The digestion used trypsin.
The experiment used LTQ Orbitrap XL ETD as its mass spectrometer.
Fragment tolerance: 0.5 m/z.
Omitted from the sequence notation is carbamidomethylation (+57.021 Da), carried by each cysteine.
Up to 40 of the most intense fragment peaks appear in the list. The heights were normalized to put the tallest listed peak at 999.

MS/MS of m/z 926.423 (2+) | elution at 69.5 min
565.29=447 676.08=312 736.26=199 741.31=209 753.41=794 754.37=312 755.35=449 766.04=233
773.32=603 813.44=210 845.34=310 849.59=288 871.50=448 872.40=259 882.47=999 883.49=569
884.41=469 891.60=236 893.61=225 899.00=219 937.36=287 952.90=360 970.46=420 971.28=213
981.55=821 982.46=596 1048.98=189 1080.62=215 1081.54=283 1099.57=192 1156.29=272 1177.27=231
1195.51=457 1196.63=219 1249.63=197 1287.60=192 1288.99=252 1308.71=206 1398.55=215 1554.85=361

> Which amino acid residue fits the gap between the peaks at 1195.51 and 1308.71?
A difference of 113.20 is observed; it matches leucine or isoleucine (L/I), residue mass 113.08.

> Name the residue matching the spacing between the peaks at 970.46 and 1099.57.
They sit 129.11 apart, and that matches glutamate (E) (residue mass 129.04).

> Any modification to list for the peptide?
The answer is no.

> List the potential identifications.
GLEDELDVVEGMQFDR [very high, 99%]

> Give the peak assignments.
565.29 [y4], 736.26 [y6-NH3], 753.41 [y6], 754.37 [y6 iso1], 871.50 [b8], 872.40 [b8 iso1], 882.47 [y7], 883.49 [y7 iso1], 970.46 [b9], 971.28 [b9 iso1], 981.55 [y8], 982.46 [y8 iso1], 1080.62 [y9], 1081.54 [b10-H2O], 1099.57 [b10], 1195.51 [y10], 1196.63 [y10 iso1], 1287.60 [b12], 1308.71 [y11], 1398.55 [b13-NH3]